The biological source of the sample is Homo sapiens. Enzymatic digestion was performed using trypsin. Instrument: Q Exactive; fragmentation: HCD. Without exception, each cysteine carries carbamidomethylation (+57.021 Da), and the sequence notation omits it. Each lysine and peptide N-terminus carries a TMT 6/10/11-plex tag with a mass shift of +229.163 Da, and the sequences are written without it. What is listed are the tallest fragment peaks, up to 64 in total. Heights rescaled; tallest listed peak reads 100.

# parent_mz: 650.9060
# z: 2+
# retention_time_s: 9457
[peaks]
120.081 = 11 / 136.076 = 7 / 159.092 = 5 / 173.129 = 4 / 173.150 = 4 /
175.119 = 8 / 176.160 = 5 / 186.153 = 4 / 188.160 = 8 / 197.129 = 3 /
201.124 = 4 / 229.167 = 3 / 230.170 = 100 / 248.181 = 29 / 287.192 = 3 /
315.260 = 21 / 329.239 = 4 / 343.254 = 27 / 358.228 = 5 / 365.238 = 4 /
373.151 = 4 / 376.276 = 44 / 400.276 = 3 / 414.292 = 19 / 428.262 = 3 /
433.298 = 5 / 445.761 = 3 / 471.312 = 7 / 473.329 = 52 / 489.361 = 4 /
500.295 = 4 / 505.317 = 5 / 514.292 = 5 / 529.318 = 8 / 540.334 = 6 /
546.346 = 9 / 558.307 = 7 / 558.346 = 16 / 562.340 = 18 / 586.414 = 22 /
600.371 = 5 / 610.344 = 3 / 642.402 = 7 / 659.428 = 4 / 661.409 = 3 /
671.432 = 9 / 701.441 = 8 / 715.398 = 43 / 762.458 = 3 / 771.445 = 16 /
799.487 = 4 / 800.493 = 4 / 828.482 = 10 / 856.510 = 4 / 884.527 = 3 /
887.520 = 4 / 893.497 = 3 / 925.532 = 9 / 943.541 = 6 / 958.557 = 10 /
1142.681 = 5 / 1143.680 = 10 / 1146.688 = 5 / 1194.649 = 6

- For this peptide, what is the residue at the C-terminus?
  Lysine [K].

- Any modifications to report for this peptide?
  Modifications to report: none.

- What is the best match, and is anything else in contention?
  IAWDLPK
ID confidence: near certain, 99%
Not ruled out: n/a

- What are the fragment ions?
  230.170 is cleaved tag, 473.329 is y2, 376.276 is y1, 715.398 is b4, 343.254 is b1, 586.414 is y3, 315.260 is a1, 414.292 is b2, 828.482 is b5, 958.557 is y6, 925.532 is b6, 701.441 is y4, 600.371 is b3, 159.092 is imm. W, 887.520 is y5, 373.151 is internal AWD, 800.493 is a5

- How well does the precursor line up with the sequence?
  Against the calculated m/z of 650.9051, the error is +1.4 ppm.